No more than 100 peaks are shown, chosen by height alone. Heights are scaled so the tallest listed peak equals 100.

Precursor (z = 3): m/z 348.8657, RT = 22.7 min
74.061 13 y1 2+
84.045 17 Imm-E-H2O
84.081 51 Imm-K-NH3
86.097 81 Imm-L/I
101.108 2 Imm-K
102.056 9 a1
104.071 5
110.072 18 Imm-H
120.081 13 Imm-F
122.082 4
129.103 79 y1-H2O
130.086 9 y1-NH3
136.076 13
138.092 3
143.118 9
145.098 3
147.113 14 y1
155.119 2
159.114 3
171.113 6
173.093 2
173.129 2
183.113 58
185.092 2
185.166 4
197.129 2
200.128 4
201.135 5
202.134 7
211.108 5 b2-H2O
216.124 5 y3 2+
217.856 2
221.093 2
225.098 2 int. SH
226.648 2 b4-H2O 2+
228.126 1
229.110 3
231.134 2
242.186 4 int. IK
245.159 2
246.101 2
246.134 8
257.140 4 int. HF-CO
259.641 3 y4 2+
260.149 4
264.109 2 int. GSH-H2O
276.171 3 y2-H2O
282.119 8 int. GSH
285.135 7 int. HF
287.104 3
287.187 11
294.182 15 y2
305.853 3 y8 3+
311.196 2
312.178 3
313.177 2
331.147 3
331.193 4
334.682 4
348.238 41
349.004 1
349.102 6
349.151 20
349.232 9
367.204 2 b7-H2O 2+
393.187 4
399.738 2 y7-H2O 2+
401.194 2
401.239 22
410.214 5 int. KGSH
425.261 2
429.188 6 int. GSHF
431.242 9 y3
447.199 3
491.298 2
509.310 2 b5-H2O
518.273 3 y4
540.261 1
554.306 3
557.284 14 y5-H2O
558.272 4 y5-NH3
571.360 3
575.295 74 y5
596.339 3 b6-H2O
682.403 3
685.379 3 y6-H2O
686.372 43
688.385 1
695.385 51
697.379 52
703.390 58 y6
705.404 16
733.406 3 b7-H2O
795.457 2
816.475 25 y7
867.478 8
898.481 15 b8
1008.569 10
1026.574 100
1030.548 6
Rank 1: EVIKGSHFK
Confidence in the match: secure
Modified residues: none | Chemical formula: C48H77N13O13 | Monoisotopic mass: 1043.5764 Da | Error: -1.1 ppm | Explained intensity: 50% | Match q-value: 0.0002 | From protein: Synaptotagmin-14 (SYT14, Q8NB59) | Organism: Homo sapiens

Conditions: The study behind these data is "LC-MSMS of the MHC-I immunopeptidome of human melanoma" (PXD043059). organism=Homo sapiens. The samples were not digested with a protease. MS instrument: orbitrap.